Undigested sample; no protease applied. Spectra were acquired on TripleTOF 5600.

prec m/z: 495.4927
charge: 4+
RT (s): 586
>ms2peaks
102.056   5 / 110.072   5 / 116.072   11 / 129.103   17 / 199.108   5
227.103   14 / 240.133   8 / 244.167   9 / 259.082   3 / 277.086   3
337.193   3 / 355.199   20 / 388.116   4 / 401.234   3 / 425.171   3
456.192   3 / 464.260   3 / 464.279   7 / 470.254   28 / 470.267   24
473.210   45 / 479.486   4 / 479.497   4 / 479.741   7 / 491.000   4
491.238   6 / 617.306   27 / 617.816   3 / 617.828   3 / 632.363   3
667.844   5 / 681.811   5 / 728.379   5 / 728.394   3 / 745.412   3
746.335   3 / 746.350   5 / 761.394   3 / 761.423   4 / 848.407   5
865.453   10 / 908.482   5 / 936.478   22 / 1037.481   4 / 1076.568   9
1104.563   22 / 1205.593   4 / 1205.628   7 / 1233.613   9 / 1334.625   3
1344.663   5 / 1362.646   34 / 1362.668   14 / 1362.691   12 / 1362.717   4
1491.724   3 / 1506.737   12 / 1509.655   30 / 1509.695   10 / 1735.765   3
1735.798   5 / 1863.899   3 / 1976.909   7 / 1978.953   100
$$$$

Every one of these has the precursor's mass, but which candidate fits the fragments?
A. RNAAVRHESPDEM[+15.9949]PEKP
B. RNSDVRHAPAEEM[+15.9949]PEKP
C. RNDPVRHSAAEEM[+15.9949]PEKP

Answer: B
Match counts for b and y ions: 11 for A, 17 for B and 12 for C.

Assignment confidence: 99%
Assignments: 102.056: Imm-E, 110.072: Imm-H, 116.072: y1, 199.108: PE-CO internal, 227.103: PE internal, 240.133: APA internal, 244.167: y2, 277.086: EM[+15.9949] internal, 355.199: y3-H2O, 456.192: b4-NH3, 464.279: VRHA internal, 470.267: y4, 473.210: b4, 479.497: prec-CH4SO(4+), 479.741: prec-CH4SO(4+) iso1, 491.000: prec-H2O(4+), 491.238: prec-NH3(4+), 617.306: y5, 681.811: b12(2+), 728.379: b6, 746.335: y6, 848.407: b7-NH3, 865.453: b7, 908.482: a8, 936.478: b8, 1076.568: a10, 1104.563: b10, 1205.628: a11, 1233.613: b11, 1344.663: b12-H2O, 1362.646: b12, 1491.724: b13-H2O, 1506.737: y13, 1509.695: b13, 1735.798: b15, 1863.899: b16, 1978.953: prec